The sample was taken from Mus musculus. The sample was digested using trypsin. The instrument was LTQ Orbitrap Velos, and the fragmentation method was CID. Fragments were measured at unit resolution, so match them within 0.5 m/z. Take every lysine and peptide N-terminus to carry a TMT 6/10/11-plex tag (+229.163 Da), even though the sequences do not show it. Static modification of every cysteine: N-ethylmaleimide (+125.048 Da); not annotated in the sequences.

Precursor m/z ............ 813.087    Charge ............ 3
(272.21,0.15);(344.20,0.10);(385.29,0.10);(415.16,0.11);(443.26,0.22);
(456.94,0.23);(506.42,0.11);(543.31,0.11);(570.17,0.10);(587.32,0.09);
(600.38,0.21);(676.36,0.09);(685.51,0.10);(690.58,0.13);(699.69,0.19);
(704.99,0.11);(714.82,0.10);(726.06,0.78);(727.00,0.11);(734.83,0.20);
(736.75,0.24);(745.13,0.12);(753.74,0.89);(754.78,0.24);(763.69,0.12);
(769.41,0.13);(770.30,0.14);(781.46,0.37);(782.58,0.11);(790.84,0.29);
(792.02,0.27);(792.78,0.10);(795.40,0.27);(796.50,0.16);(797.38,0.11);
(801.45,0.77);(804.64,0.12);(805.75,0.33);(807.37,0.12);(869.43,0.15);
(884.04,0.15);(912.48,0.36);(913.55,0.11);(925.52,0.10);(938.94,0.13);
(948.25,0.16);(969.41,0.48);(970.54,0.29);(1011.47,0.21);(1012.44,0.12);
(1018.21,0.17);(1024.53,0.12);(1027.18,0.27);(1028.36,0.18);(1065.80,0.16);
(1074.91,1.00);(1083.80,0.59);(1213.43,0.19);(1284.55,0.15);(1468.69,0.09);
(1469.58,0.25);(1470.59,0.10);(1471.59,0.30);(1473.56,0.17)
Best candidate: AAAPGSGNGVGGGGGTAGPGSGAGTLPR
Est. probability: 90%
PTMs: only the fixed ones; Formula: C97[13C]4H166N33[15N]O36; Theoretical neutral mass: 2436.2309 Da; Intensity explained: 38%; Cleavages seen: 8 of 27; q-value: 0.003; Precursor neutral mass: 2436.239 Da; Cleavage: one end was not made by the enzyme; Residues the ladder does not order: A1-A3, P4-V10, G12-A17, G18-S21, G22-A23, G24-T25, P27-R28
Annotated peaks: b17-H2O++ = 726.06, b26++ = 1083.80, y11 = 969.41, y10 or b9 = 912.48, y11 isotope = 970.54, b25++ = 1027.18, y10++ or b9++ = 456.94, b3 = 443.26, b10 = 1011.47, b17++ = 734.83, b25-H2O++ = 1018.21, b23++ = 948.25, y2 = 272.21, b21++ = 884.04, b23-H2O++ = 938.94, b10 isotope = 1012.44, y19++ or b18++ = 763.69, precursor-H2O+++ = 807.37, y5 = 543.31, y18-H2O++ = 704.99, a2 = 344.20, y17++ = 685.51, y3 = 385.29, b17 = 1468.69, y17-H2O++ = 676.36